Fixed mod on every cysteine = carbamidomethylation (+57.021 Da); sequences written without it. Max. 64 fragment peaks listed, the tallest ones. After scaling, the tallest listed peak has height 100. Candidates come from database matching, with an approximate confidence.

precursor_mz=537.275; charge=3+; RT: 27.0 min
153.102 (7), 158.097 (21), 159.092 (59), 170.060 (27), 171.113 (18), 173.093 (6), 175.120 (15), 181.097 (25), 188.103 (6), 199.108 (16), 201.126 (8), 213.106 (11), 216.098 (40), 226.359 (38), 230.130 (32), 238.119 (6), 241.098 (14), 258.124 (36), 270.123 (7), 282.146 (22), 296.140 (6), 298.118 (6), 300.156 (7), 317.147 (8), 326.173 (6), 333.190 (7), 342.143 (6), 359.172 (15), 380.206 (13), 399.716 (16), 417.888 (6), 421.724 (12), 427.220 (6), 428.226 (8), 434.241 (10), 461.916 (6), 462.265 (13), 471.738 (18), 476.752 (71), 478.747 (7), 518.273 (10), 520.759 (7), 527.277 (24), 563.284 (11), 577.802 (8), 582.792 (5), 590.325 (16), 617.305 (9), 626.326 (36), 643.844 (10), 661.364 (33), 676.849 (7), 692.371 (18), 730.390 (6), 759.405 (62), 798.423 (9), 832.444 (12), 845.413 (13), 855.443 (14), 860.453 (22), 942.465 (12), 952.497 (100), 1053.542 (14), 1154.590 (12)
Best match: WATPTTPGHAQSLSR - 99%
PTMs: none | Monoisotopic mass: 1608.8009 Da | Bonds covered: 11 of 14 | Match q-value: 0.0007 | Protein match: Signal-induced proliferation-associated 1-like protein 3 (SIPA1L3, O60292) | Measured neutral mass: 1608.803 Da | Stretches of unproven order: W1-A2, S12-S14
Fragment annotation: 159.092 [immonium W], 171.113 [internal TP-CO], 173.093 [internal AT], 175.120 [y1], 181.097 [internal TP-H2O], 188.103 [internal QS-CO], 199.108 [internal TP], 201.126 [internal SL], 216.098 [internal QS], 230.130 [a2], 258.124 [b2], 282.146 [internal TPT-H2O], 300.156 [internal TPT], 359.172 [b3], 399.716 [y7++], 417.888 [y12+++], 428.226 [y8++], 462.265 [y4], 476.752 [y9++], 518.273 [y10-H2O++], 527.277 [y10++], 577.802 [y11++], 590.325 [y5], 626.326 [y12++], 661.364 [y6], 676.849 [y13++], 798.423 [y7], 855.443 [y8], 952.497 [y9], 1053.542 [y10], 1154.590 [y11]

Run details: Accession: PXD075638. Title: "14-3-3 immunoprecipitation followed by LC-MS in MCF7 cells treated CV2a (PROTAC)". The biological material was derived from Homo sapiens. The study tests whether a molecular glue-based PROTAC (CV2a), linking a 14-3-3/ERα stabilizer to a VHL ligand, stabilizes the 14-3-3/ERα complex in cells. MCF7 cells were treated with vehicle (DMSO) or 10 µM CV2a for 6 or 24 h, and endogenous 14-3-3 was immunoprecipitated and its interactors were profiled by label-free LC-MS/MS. The sample: strain: MCF7; material: cells; extract: pan-14-3-3 immunoprecipitation. Proteolysis: trypsin. Data were collected with HCD fragmentation on Orbitrap Exploris 480.